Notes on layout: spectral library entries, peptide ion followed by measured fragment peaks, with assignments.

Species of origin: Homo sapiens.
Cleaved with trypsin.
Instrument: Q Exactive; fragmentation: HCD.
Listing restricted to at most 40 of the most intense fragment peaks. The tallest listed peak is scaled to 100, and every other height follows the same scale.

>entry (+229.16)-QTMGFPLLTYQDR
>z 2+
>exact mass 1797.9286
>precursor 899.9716
mass | Relative intensity | assignment
:--- | :--- | :---
101.0711 | 8 | immonium Q
110.0713 | 35 | 
120.0807 | 23 | immonium F
136.0753 | 37 | immonium Y
158.0921 | 9 | y1-NH3
175.1185 | 60 | y1
176.1592 | 11 | 
183.1487 | 11 | int. PL-CO
188.1590 | 13 | 
211.1435 | 11 | int. PL
215.0656 | 13 | 
230.1691 | 100 | intact tag
248.1791 | 11 | 
284.0864 | 9 | 
302.0972 | 10 | 
330.2327 | 24 | a1
353.1081 | 10 | 
358.2278 | 31 | b1
371.1187 | 8 | 
376.2747 | 32 | 
431.2808 | 8 | a2
459.2756 | 21 | b2
489.3591 | 17 | 
500.1605 | 8 | 
590.3151 | 11 | b3
604.3871 | 11 | 
647.3362 | 24 | b4
714.4359 | 9 | 
766.4083 | 20 | a5
772.4831 | 9 | 
785.9798 | 9 | 
794.4048 | 35 | b5
891.4604 | 10 | b6
1004.5431 | 10 | b7
1005.5349 | 23 | y8
1209.6201 | 10 | y10
1441.7092 | 10 | y12
1442.7137 | 11 | y12 iso1
1640.7942 | 12 | 
1641.8009 | 30 | 
Match confidence: 99%

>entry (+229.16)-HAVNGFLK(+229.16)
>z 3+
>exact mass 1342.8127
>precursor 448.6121
mass | Relative intensity | assignment
:--- | :--- | :---
101.0714 | 5 | 
110.0715 | 29 | immonium H
120.0809 | 88 | immonium F
136.0755 | 9 | 
143.1178 | 6 | 
149.0232 | 5 | 
170.1207 | 5 | 
172.0715 | 8 | int. NG
175.1189 | 13 | 
176.1595 | 9 | 
177.1022 | 9 | 
184.1180 | 11 | b1²⁺
219.6366 | 13 | b2²⁺
230.1694 | 52 | intact tag
248.1795 | 10 | 
255.1734 | 34 | 
269.1705 | 7 | b3²⁺
326.1921 | 13 | b4²⁺
339.2338 | 11 | a1
354.7030 | 24 | b5²⁺
359.2127 | 8 | 
367.2289 | 65 | b1
376.2756 | 100 | y1
405.7267 | 13 | 
410.2707 | 8 | a2
430.8505 | 5 | 
438.2663 | 76 | b2
489.3599 | 79 | y2
509.3406 | 5 | a3
522.2766 | 8 | 
537.3350 | 18 | b3
539.3029 | 6 | 
636.4294 | 8 | y3
650.3345 | 5 | 
651.3777 | 10 | b4
693.4489 | 12 | y4
708.3989 | 17 | b5
765.3619 | 18 | 
807.4929 | 6 | y5
810.4451 | 6 | 
Match confidence: 99%

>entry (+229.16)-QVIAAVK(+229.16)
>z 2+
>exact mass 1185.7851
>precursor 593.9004
mass | Relative intensity | assignment
:--- | :--- | :---
110.0715 | 16 | 
136.0756 | 6 | 
175.1563 | 6 | 
176.1593 | 12 | 
188.1591 | 11 | 
230.1693 | 100 | intact tag
247.1954 | 6 | 
248.1800 | 11 | 
330.2333 | 27 | a1
358.2284 | 78 | b1
376.2754 | 68 | y1
429.3022 | 16 | a2
431.7921 | 5 | 
432.2926 | 6 | 
445.7893 | 10 | 
446.2892 | 11 | 
457.2971 | 63 | b2
475.3446 | 29 | y2
488.8351 | 5 | 
502.3328 | 5 | 
502.8321 | 6 | 
537.8506 | 7 | 
538.3518 | 9 | 
542.3871 | 6 | a3
546.3813 | 32 | y3
570.3811 | 40 | b3
585.3852 | 6 | p-NH3²⁺
604.3864 | 6 | 
617.4180 | 47 | y4
641.4188 | 33 | b4
703.4544 | 5 | 
712.4548 | 40 | b5
730.5027 | 36 | y5
810.5099 | 5 | 
811.5218 | 19 | b6
829.5724 | 25 | y6
957.6293 | 9 | 
1028.5636 | 5 | 
1028.6671 | 36 | 
1029.6652 | 40 | 
Match confidence: 99%

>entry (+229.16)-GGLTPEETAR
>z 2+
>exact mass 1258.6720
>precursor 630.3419
mass | Relative intensity | assignment
:--- | :--- | :---
102.0549 | 23 | immonium E
110.0713 | 25 | 
112.0869 | 15 | immonium R-NH3
115.0865 | 12 | 
158.0919 | 25 | y1-NH3
175.1185 | 100 | y1
175.1559 | 7 | 
176.1591 | 11 | 
188.1588 | 11 | 
227.1018 | 15 | 
229.1288 | 18 | y2-NH3
230.1692 | 95 | intact tag
246.1550 | 11 | y2
331.2171 | 12 | 
344.2120 | 11 | b2
347.2024 | 12 | y3
356.1434 | 14 | int. PEE
376.2751 | 34 | 
429.3011 | 12 | a3
457.2962 | 39 | b3
476.2453 | 21 | y4
488.2811 | 14 | 
489.3584 | 15 | 
529.2707 | 14 | 
530.3478 | 13 | a4
558.3440 | 56 | b4
583.8077 | 14 | 
597.8017 | 31 | 
608.3222 | 18 | 
614.3329 | 20 | 
702.3382 | 21 | y6
743.3763 | 19 | 
784.4348 | 24 | b6
856.3821 | 11 | 
885.4826 | 7 | a7
913.4764 | 17 | b7
1030.5051 | 15 | 
1058.5110 | 7 | 
1101.5602 | 36 | 
1102.5502 | 51 | 
Match confidence: 99%